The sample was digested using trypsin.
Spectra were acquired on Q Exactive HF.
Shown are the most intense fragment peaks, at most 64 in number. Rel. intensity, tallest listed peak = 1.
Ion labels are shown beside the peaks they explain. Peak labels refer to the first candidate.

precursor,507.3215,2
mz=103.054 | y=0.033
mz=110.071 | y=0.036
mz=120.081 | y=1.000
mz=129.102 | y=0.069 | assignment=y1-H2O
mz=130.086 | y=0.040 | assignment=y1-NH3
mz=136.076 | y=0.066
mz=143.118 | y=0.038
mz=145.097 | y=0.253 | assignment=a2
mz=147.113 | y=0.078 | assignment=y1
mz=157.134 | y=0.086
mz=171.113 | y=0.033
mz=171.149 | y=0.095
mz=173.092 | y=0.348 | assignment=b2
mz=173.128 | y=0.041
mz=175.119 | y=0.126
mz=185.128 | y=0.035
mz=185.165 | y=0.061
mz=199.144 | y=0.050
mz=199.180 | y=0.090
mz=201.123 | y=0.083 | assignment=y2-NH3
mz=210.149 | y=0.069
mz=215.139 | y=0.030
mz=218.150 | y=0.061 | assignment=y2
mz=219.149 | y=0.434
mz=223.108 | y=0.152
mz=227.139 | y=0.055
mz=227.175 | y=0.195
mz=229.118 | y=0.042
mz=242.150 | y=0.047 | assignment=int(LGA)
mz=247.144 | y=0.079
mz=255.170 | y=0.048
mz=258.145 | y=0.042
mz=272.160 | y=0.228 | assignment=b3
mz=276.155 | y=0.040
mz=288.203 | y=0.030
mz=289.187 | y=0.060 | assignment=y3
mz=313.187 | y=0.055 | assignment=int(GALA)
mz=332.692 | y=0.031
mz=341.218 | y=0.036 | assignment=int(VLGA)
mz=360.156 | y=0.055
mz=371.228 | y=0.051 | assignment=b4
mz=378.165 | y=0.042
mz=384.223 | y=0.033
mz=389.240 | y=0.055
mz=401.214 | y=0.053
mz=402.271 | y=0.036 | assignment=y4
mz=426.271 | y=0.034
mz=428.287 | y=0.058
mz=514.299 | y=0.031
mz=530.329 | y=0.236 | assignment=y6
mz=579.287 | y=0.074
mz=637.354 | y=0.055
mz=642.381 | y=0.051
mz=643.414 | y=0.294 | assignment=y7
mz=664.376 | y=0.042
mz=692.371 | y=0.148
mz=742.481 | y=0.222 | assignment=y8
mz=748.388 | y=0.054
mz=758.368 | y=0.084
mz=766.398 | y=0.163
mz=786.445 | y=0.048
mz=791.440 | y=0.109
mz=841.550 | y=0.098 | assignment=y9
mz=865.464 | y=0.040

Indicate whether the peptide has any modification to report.
Negative.

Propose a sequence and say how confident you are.
TAVVLGALAAK (confidence 99%)